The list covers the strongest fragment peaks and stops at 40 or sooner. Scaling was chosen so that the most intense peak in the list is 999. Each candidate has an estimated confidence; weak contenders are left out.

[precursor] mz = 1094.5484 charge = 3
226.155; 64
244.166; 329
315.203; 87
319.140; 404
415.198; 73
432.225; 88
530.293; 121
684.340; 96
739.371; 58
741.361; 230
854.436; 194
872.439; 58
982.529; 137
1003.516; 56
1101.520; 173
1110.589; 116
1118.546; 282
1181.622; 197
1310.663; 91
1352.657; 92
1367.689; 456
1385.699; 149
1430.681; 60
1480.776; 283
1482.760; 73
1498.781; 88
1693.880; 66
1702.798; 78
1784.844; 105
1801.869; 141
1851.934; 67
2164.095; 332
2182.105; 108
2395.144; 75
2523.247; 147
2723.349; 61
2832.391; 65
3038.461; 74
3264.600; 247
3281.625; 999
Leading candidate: unidentified

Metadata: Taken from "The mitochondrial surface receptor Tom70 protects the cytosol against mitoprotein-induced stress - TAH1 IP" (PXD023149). Organism(s): Saccharomyces cerevisiae. Sample details: material: cell lysate; extract: GFP-Trap immunoprecipitate. Proteins were digested with trypsin. The spectra were recorded on Q Exactive HF. Fragment m/z values are singly charged equivalents where a charge could be assigned, and as recorded otherwise.